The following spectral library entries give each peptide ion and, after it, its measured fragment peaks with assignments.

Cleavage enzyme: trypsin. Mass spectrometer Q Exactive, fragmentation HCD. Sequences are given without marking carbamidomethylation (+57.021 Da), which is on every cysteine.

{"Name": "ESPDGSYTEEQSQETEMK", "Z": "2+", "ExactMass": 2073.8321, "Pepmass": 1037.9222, "masses": [129.1028, 147.1131, 185.0924, 189.0868, 213.0875, 214.8928, 217.0816, 231.0970, 270.1093, 278.1534, 301.4937, 329.1469, 339.1295, 357.1402, 361.1834, 389.1847, 407.1956, 411.1528, 468.1742, 492.2092, 502.1936, 508.2448, 520.2084, 537.1947, 555.2034, 603.2381, 621.2550, 637.2867, 700.2545, 704.3075, 718.2690, 732.2849, 736.2778, 750.2890, 765.3467, 837.3239, 852.3770, 879.3403, 911.8630, 920.8806, 921.3791, 929.8889, 963.4075, 964.3922, 973.9024, 980.4362, 1007.3997, 1077.4204, 1091.4727, 1092.4523, 1094.4182, 1109.4778, 1221.4999, 1238.5251, 1321.5571, 1339.5708, 1341.5525, 1407.5668, 1502.6266, 1504.6033, 1589.6490, 1646.6727, 1761.7074, 1762.6923], "heights": [4, 16, 4, 4, 30, 8, 3, 4, 25, 26, 7, 4, 17, 19, 5, 4, 5, 5, 9, 3, 11, 27, 5, 17, 15, 10, 3, 20, 8, 10, 4, 5, 4, 4, 11, 4, 28, 4, 4, 20, 25, 100, 13, 4, 4, 23, 4, 4, 4, 4, 3, 39, 4, 34, 5, 64, 9, 4, 39, 11, 14, 13, 4, 8], "label": ["y1-18", "y1", "internal SP", "a2", "internal PD", "", "b2", "internal TE", "internal PDG", "y2", "", "", "", "internal SPDG", "", "y3-18", "y3", "b4-18", "b5-18", "", "", "y4", "", "", "b6-18", "", "internal PDGSYT", "y5", "", "", "b7-18", "", "b7", "", "y6", "b8", "y7", "", "", "y16-18(2+)", "y16-17(2+)", "y16(2+)", "y8-17", "y17-18(2+)", "", "y8", "", "", "y9-18", "y9-17", "", "y9", "y10-17", "y10", "y11-18", "y11", "", "", "y12", "", "y13", "y14", "y15", ""]}
Estimated probability: 99%

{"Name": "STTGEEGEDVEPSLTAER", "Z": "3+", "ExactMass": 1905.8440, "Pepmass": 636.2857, "masses": [102.0555, 110.0719, 116.0713, 129.1023, 130.0866, 136.0760, 143.0821, 143.1180, 145.0611, 147.1132, 157.0972, 161.0921, 173.0564, 175.1189, 183.1492, 185.0919, 187.0713, 187.1080, 189.0872, 209.0922, 211.1440, 246.1809, 259.0937, 262.1403, 272.1243, 274.1023, 301.4977, 302.0987, 361.2083, 375.2008, 387.2111, 431.1428, 440.1809, 458.1867, 476.2509, 486.2568, 520.2252, 529.2982, 569.2263, 589.3298, 605.2434, 617.2070, 631.2592, 648.2830, 676.3622, 716.3502, 718.2464, 731.3743, 755.4063, 761.3637, 772.4360, 773.4159, 870.3005, 874.4468, 884.4412, 888.3032, 902.4536, 906.3318, 929.4597, 969.3743, 971.2908, 971.5058, 974.4658, 1005.3945], "heights": [33, 7, 3, 7, 3, 9, 3, 4, 7, 8, 4, 4, 14, 16, 10, 11, 8, 4, 8, 4, 7, 3, 3, 3, 3, 3, 4, 19, 3, 4, 43, 4, 3, 3, 23, 51, 9, 4, 4, 17, 2, 3, 3, 10, 30, 3, 3, 3, 4, 22, 3, 100, 3, 9, 8, 3, 12, 20, 3, 3, 3, 54, 4, 2], "label": ["immonium E", "", "", "", "", "", "", "", "", "", "internal PS-28", "a2", "", "y1", "", "internal PS", "internal GE", "", "b2", "", "", "", "internal EE", "a3", "b3-18", "", "", "internal GED", "", "y3", "y7(2+)", "internal EGED", "", "b5-18", "y4", "", "", "", "", "y5", "b6", "", "", "", "y6", "", "", "", "y7-18", "", "", "y7", "", "", "y8-18", "", "y8", "b9", "", "", "", "", "", "b10"]}
Estimated probability: 99%

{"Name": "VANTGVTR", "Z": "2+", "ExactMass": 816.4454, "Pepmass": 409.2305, "masses": [101.0713, 102.0550, 110.0717, 117.1026, 129.0665, 129.1026, 130.0866, 133.0612, 136.0760, 143.1182, 147.1130, 155.0819, 156.0770, 157.1331, 158.0926, 159.0768, 159.1124, 171.1131, 173.1290, 175.1193, 185.1639, 186.0865, 186.1227, 200.1030, 207.1131, 215.1388, 216.0983, 235.1096, 235.1447, 244.1659, 246.1816, 249.1603, 259.1406, 263.1407, 276.1670, 277.1564, 294.1797, 296.1247, 315.1716, 329.1932, 360.6946, 391.2059, 392.1959, 399.7170, 425.2600, 432.2577, 489.2225, 504.2534, 533.3049, 534.3002, 560.2595, 612.3055, 616.2717, 617.3458, 629.3389, 630.3223, 632.2952, 647.3478, 701.3586, 703.3087, 704.2986, 718.3852, 720.2890, 731.3156], "heights": [8, 6, 28, 7, 7, 37, 28, 12, 54, 69, 64, 7, 10, 6, 8, 8, 6, 36, 8, 59, 6, 6, 6, 7, 8, 7, 7, 9, 33, 17, 11, 44, 7, 11, 13, 7, 6, 24, 9, 7, 9, 6, 9, 6, 6, 39, 8, 11, 31, 6, 29, 6, 6, 6, 10, 19, 6, 100, 19, 24, 8, 65, 18, 6], "label": ["", "", "", "", "", "", "", "", "", "a2", "", "", "", "", "y1-17", "internal TG", "", "b2", "", "y1", "", "internal AN", "", "", "", "", "internal NT", "", "", "", "", "", "y2-17", "", "y2", "", "", "", "y6-18(2+)", "", "", "", "", "", "", "y4", "", "", "y5", "", "", "", "", "", "y6-18", "y6-17", "", "y6", "y7-17", "", "", "y7", "", ""]}
Estimated probability: 98%

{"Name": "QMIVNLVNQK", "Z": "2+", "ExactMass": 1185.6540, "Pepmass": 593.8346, "masses": [101.0712, 110.0718, 119.0498, 120.0811, 127.0870, 129.0661, 129.1026, 130.0867, 136.0760, 147.1130, 155.0815, 157.1337, 167.0817, 173.1288, 175.1192, 183.1496, 184.1084, 185.1655, 201.1239, 211.1444, 214.1000, 225.0977, 226.1194, 228.1340, 232.1123, 242.0956, 258.1446, 260.1072, 288.2035, 303.2028, 311.2085, 327.2039, 328.1670, 355.0699, 355.1817, 356.1635, 372.1874, 373.1917, 389.2145, 402.2249, 430.7359, 488.2827, 516.2460, 570.3663, 576.2784, 584.8325, 601.3633, 626.8102, 627.3198, 681.3781, 682.3589, 683.3517, 698.3876, 706.3912, 715.4100, 732.8896, 738.3416, 766.4850, 803.4402, 809.3826, 814.4816, 901.5201, 908.4434, 927.5692], "heights": [9, 18, 6, 18, 6, 5, 16, 11, 22, 17, 9, 5, 11, 6, 20, 23, 11, 9, 9, 8, 6, 5, 9, 4, 9, 12, 6, 10, 100, 5, 7, 8, 6, 5, 6, 10, 5, 6, 17, 45, 8, 12, 5, 6, 17, 15, 6, 8, 5, 8, 5, 13, 5, 16, 23, 11, 7, 5, 8, 12, 16, 5, 6, 12], "label": ["a1", "", "", "", "", "", "y1-18", "y1-17", "", "y1", "", "", "", "", "", "", "", "", "", "", "", "", "", "", "a2", "b2-18", "y2-17", "b2", "", "", "", "internal IVN", "", "", "b3-18", "b3-17", "y3-17", "b3", "y3", "", "", "y4", "", "", "", "prec-18(2+)", "y5", "", "", "b6-18", "b6-17", "", "y6-17", "", "y6", "", "", "", "", "", "y7", "", "", "y8"]}
Estimated probability: 99%